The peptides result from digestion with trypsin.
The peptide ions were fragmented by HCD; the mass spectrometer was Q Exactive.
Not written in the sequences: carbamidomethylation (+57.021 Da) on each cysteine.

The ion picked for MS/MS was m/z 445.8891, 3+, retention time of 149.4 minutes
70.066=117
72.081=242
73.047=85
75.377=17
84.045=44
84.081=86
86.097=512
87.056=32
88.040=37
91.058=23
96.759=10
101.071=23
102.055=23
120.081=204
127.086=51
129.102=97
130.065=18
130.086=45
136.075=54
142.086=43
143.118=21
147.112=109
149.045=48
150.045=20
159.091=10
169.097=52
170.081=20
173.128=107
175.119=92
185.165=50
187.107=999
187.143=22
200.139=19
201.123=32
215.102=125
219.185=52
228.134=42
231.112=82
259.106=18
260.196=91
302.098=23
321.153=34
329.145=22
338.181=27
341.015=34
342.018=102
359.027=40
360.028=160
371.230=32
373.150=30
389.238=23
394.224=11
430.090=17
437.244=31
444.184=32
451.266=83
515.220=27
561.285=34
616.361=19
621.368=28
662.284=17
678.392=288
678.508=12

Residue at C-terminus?
Lysine (K).

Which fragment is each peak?
84.081 is immonium K-NH3 | 86.097 is immonium L/I | 88.040 is a1 | 120.081 is immonium F | 129.102 is y1-H2O | 130.086 is y1-NH3 | 147.112 is y1 | 260.196 is y2 | 302.098 is int ADD | 444.184 is b4 | 515.220 is b5 | 561.285 is y5 | 662.284 is b6

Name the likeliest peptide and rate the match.
DRGDAFLADDLK (secure)
Probably mixed in: DVGGILYR [z=2] - 175.119 is y1 | 215.102 is b2 | 329.145 is b4 | 338.181 is y2 | 451.266 is y3 | 621.368 is y5 | 678.392 is y6